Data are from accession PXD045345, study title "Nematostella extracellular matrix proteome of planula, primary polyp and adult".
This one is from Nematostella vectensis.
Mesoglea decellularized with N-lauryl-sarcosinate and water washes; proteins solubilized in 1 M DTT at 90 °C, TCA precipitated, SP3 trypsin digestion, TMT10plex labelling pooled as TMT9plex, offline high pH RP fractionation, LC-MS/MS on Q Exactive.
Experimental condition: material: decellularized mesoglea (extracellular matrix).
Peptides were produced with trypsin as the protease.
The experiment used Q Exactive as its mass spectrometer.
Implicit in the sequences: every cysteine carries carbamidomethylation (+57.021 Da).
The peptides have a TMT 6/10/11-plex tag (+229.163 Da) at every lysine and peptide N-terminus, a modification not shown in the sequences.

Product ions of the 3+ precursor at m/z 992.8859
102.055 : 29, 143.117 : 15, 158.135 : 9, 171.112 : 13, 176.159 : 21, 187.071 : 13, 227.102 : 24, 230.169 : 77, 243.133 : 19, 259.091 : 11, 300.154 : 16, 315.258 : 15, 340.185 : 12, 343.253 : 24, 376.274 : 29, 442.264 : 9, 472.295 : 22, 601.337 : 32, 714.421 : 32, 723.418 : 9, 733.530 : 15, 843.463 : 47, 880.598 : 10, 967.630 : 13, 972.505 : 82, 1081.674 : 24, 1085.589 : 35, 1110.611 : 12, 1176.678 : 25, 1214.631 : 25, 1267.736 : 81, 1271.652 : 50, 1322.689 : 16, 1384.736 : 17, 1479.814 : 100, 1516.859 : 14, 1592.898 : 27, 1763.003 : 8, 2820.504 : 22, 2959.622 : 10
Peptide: IEELEELEGILPDGENSFKK
ID confidence: high
Precursor error: +1.6 ppm
Share of listed intensity explained: 83%
Bond coverage: 17 of 19
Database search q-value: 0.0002
From protein: Gelsolin-like domain-containing protein (NEMVEDRAFT_v1g243391, A7S7K4)
Protein positions: 246-265
Measured neutral mass: 2975.636 Da
Stretches of unproven order: P12-D13, G14-E15
Peak assignments: 1479.814 y9; 972.505 b6; 1267.736 y7; 230.169 intact tag; 1271.652 b9; 843.463 b5; 1085.589 b7; 601.337 b3; 714.421 b4; 102.055 Imm-E; 376.274 y1; 1592.898 y10; 1214.631 b8; 343.253 b1; 1081.674 y5; 472.295 b2; 243.133 internal-EL; 1384.736 b10; 300.154 internal-LEG; 315.258 a1; 143.117 internal-GI-CO; 733.530 y2; 171.112 internal-GI; 187.071 internal-EG; 967.630 y4; 259.091 internal-EE; 880.598 y3; 1763.003 y12